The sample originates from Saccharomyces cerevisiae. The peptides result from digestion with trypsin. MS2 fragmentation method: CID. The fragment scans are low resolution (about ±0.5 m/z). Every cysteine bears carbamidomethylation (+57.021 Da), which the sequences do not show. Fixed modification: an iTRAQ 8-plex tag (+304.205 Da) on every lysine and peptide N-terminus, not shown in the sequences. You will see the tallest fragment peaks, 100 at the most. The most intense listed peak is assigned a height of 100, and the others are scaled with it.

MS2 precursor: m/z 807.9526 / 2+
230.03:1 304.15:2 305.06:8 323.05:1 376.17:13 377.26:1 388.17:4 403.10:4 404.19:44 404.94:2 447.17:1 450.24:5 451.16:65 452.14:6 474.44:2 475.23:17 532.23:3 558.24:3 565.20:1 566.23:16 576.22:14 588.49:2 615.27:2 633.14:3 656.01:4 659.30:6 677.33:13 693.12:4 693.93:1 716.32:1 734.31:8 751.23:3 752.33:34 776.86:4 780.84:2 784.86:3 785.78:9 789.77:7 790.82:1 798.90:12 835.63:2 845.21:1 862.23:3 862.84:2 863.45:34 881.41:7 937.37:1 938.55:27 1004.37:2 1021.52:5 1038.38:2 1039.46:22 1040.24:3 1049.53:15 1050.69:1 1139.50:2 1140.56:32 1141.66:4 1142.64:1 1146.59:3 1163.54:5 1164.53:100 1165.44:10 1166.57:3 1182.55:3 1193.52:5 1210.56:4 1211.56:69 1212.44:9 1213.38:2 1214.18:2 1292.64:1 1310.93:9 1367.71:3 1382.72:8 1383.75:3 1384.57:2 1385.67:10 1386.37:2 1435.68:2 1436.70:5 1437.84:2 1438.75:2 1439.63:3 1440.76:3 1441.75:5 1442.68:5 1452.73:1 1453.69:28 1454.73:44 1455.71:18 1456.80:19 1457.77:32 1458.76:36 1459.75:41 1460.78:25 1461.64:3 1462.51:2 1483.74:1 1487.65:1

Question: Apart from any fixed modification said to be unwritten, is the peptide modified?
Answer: None.

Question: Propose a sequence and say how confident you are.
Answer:
  VATTGEWDK: 0.99

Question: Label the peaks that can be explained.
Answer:
451.16 y_1
566.23 y_2
752.33 y_3
881.41 y_4
938.55 y_5
1039.46 y_6
1140.56 y_7
1211.56 y_8
404.19 b_1
475.23 b_2
576.22 b_3
677.33 b_4
863.45 b_6
1049.53 b_7
1164.53 b_8
1193.52 y_8-H2O
558.24 b_3-H2O
659.30 b_4-H2O
716.32 b_5-H2O
1146.59 b_8-H2O
376.17 a_1
798.90 precursor-H2O++
452.14 y_1 isotope
1050.69 b_7 isotope
1141.66 y_7 isotope
1165.44 b_8 isotope
1212.44 y_8 isotope

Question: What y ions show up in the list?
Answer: y1, y2, y3, y4, y5, y6, y7 and y8.

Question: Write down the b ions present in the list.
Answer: b1, b2, b3, b4, b6, b7 and b8.

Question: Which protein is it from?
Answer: Pyruvate decarboxylase isozyme 1 (PDC1, P06169), residues 512 to 520.

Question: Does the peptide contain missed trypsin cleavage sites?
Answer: Zero missed sites.